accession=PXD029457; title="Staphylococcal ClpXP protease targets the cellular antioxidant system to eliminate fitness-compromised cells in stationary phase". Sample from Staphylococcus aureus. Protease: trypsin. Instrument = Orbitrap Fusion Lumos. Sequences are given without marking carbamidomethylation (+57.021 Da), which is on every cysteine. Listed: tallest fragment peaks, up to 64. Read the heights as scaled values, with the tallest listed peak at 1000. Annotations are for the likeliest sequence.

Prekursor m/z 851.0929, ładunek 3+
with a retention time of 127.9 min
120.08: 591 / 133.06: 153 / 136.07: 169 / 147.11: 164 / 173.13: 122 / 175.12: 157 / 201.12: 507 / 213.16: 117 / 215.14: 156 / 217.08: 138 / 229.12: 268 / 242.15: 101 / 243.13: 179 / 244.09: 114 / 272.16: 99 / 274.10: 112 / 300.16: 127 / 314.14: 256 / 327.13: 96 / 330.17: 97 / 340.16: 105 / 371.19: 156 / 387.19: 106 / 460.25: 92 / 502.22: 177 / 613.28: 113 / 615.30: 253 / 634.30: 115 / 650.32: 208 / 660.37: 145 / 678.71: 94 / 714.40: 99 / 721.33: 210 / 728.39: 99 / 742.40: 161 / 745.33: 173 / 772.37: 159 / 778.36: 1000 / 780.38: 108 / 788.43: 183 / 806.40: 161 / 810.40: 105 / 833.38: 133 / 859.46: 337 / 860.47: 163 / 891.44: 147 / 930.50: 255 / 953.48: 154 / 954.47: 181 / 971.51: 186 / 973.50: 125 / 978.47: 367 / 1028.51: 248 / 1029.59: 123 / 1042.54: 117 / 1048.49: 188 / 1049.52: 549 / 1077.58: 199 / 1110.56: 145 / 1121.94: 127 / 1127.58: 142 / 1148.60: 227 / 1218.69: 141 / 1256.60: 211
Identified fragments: 120.08: F immonium, 147.11: y1, 201.12: a2, 229.12: b2, 274.10: internal SDA, 300.16: internal DAL, 371.19: internal IEQ, 502.22: b5, 615.30: b6, 650.32: y5, 728.39: b7, 742.40: y7-CH4SO, 806.40: y7, 953.48: y8
ID: DISDALIEQDAVLSQFGVNEIM(ox)K (0.90)
Modifications: oxidation on M22 | Elemental formula: C110H179N27O40S | Calculated monoisotopic mass: 2550.2523 Da | Share of listed intensity explained: 26% | Backbone bonds with an ion: 8 of 22 | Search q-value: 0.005 | Measured neutral mass: 2550.257 Da | Stretches of unproven order: D1-I2, S3-A5, E8-Q15, G17-V18, N19-M22
Another precursor seems to contribute: ELSDIDVFELNEAFAAQSLAVDR, charge 3, m/z 851.42; its peaks: 175.12: y1, 243.13: b2, 330.17: b3, 460.25: y4, 660.37: y6, 772.37: b7, 859.46: y8, 930.50: y9, 1048.49: b9, 1148.60: y11